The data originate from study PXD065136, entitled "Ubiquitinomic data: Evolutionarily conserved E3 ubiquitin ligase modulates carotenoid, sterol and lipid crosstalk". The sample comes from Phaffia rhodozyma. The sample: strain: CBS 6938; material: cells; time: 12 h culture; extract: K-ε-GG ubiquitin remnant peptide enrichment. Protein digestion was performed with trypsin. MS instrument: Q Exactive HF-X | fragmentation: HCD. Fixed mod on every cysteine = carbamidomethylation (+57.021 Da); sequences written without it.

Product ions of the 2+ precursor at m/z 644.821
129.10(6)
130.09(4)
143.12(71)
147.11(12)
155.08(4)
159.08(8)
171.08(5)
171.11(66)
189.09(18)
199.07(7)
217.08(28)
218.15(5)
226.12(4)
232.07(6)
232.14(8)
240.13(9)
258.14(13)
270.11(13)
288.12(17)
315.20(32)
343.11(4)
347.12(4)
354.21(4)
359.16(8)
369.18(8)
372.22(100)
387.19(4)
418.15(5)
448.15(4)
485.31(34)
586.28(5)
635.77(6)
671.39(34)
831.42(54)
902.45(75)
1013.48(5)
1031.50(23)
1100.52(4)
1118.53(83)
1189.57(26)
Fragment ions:
- y1+, 147.11
- y2+, 218.15
- y3+, 315.20
- y4+, 372.22
- y5+, 485.31
- y6+, 671.39
- y7+, 831.42
- y8+, 902.45
- y9+, 1031.50
- y10+, 1118.53
- y11+, 1189.57
- b2+, 171.11
- b3+, 258.14
- b4+, 387.19
- y1-H2O+, 129.10
- y1-NH3+, 130.09
- y4-H2O+, 354.21
- y9-H2O+, 1013.48
- y10-H2O+, 1100.52
- y11-H2O++, 586.28
- b3-H2O+, 240.13
- b4-H2O+, 369.18
- a2+, 143.12
- int. GP, 155.08
- int. AS, 159.08
- int. SE-CO, 189.09
- int. SE-H2O, 199.07
- int. SE, 217.08
- int. GPA, 226.12
- int. AC, 232.07
- int. ASE-H2O, 270.11
- int. ASE, 288.12
- int. CW, 347.12
- int. ASEA, 359.16
- int. ACW, 418.15
- int. SEAC, 448.15
Proposed sequence: VASEACWLGPAK
Match probability: 99%
Modified residues: only the fixed ones
Formula: C57H89N15O17S
Share of listed intensity explained: 97%
Cleavages seen: 11 of 11
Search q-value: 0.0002
Protein's organism: Phaffia rhodozyma
Order not shown by the fragments: none